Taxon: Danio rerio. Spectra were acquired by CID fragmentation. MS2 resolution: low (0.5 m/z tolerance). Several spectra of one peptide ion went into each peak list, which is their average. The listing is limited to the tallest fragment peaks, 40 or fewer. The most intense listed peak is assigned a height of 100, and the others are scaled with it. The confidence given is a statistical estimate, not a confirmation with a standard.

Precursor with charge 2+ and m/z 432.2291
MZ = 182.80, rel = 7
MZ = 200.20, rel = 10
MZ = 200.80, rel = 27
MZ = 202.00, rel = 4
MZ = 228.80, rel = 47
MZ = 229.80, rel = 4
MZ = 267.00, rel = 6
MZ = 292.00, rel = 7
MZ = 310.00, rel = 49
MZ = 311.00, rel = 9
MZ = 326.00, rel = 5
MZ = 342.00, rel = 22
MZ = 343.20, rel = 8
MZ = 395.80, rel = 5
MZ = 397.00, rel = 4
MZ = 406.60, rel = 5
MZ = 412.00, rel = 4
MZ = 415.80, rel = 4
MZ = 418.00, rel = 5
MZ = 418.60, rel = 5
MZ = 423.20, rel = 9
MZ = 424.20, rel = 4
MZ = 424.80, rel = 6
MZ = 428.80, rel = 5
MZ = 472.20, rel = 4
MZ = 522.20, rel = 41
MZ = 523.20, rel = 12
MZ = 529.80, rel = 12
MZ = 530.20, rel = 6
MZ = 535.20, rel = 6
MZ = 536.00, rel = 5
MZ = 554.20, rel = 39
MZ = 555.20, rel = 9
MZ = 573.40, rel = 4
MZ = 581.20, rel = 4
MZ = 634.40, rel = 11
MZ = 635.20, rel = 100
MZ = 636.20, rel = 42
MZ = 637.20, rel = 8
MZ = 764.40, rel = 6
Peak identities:
m/z 635.20: y5
m/z 310.00: y2
m/z 228.80: b2
m/z 636.20: y5 13C
m/z 522.20: y4
m/z 554.20: b5
m/z 200.80: a2
m/z 342.00: b3
m/z 523.20: y4 13C
m/z 555.20: b5 13C
m/z 423.20: prec-H2O(2+)
m/z 292.00: y2-H2O
m/z 764.40: y6
First choice: VELPDYK [very strong, 98%]
Chemical formula: C40H62N8O13
Calculated monoisotopic mass: 862.4436 Da
Share of listed intensity explained: 72%
Bonds covered: 4 of 6